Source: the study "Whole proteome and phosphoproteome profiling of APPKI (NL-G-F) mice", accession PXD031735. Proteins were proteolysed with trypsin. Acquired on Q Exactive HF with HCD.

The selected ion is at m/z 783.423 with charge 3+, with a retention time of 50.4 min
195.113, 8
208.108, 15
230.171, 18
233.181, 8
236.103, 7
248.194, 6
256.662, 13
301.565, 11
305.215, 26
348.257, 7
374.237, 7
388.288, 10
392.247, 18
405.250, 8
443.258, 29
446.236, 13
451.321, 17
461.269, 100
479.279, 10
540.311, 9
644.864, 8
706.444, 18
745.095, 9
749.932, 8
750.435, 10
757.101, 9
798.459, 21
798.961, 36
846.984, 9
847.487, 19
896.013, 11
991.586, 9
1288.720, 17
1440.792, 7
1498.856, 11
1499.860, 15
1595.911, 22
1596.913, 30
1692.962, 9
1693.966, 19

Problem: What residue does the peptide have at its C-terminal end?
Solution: Lysine, written K.

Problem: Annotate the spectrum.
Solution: PP internal 195.113, intact tag 305.215, b1 392.247, PPPL internal 405.250, y1 451.321, b2-98 461.269, y9(2+) 644.864, y4 706.444, y11(2+) 749.932, y11(2+) isotope 750.435, y12(2+) 798.459, y12(2+) isotope 798.961, y13(2+) 846.984, y6 991.586, y9 1288.720, y11 1498.856, y11 isotope 1499.860, y12 1595.911, y12 isotope 1596.913, y13 1692.962

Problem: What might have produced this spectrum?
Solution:
#1 (+304.21)-SS(+79.97)PPPPLPAEERPGTK(+304.21), fairly high, 95%

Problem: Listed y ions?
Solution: y1, y4, y6, y9, y11, y12 and y13.